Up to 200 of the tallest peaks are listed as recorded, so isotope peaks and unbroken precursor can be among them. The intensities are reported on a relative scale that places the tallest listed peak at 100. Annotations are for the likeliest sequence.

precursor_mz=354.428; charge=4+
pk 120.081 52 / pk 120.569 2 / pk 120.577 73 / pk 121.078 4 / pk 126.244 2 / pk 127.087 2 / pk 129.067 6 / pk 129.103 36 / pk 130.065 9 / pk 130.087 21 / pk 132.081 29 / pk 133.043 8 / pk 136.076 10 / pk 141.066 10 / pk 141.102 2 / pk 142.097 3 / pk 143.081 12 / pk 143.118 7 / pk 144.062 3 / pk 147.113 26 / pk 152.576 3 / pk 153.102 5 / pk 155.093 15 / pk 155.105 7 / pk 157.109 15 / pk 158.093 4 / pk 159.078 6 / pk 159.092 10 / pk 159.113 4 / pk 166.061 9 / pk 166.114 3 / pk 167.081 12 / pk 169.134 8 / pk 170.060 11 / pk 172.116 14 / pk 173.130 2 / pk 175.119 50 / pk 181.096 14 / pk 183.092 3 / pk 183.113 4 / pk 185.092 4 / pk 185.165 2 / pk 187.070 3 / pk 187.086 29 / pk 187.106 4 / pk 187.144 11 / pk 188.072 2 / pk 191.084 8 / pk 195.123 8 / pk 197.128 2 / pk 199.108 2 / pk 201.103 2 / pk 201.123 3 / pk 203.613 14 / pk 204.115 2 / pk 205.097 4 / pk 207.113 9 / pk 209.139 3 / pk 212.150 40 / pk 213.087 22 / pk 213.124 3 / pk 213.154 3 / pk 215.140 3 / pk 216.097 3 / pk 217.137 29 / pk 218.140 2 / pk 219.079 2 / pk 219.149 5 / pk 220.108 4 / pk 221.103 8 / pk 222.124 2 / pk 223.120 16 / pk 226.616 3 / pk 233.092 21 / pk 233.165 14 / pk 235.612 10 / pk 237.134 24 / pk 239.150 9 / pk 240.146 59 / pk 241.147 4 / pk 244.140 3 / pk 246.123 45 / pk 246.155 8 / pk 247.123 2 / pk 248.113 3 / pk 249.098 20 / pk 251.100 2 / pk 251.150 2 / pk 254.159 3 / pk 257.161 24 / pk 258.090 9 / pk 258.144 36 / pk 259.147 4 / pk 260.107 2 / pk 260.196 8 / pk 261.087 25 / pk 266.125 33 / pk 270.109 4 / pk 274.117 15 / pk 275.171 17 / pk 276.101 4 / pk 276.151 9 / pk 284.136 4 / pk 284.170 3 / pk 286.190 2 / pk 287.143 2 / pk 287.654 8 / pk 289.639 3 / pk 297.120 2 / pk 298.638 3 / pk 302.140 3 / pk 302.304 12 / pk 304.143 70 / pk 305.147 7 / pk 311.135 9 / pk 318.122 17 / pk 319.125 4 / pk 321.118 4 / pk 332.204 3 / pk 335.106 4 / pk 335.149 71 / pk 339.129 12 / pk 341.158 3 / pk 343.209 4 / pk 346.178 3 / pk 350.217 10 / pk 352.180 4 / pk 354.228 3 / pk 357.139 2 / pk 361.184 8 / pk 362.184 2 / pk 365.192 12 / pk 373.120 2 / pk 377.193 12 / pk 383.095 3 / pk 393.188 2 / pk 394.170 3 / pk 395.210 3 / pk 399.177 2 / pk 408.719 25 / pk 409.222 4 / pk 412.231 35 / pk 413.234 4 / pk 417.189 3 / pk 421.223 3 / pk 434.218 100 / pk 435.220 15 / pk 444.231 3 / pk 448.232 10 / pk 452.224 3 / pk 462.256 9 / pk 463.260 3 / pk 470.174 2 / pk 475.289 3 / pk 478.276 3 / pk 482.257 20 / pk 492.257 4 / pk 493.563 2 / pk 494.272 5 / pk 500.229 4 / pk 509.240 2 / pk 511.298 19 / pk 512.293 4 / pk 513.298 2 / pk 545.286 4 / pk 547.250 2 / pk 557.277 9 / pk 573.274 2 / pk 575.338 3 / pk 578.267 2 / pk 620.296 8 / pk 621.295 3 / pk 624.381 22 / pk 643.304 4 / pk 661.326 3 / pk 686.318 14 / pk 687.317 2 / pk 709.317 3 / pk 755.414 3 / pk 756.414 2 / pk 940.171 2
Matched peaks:
y1	147.11
y2	275.17
y3	412.23
y4	511.30
y5	624.38
y6	755.41
b2	304.14
b2^2+	152.58
b3^2+	201.10
y1-18	129.10
y1-17	130.09
y2-18	257.16
y2-17	258.14
y4-17	494.27
b2-64	240.15
b2-17^2+	144.06
b4-64	452.22
a2	276.15
b2-64 isotope	241.15
y2-17 isotope	259.15
b2 isotope	305.15
y3 isotope	413.23
y6 isotope	756.41
Potential peptides: {"RM[Oxidation]PDGSMLVHQK": 0.60, "RMPDGSM[Oxidation]LVHQK": 0.40}
Observed mass: 1413.683 Da

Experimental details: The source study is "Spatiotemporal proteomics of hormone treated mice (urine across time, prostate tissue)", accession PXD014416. This sample is of Mus musculus origin. Conditions of this sample: material: prostate; treatment: untreated; time: 8 weeks. Digested with trypsin. Data were collected with HCD fragmentation on Q Exactive.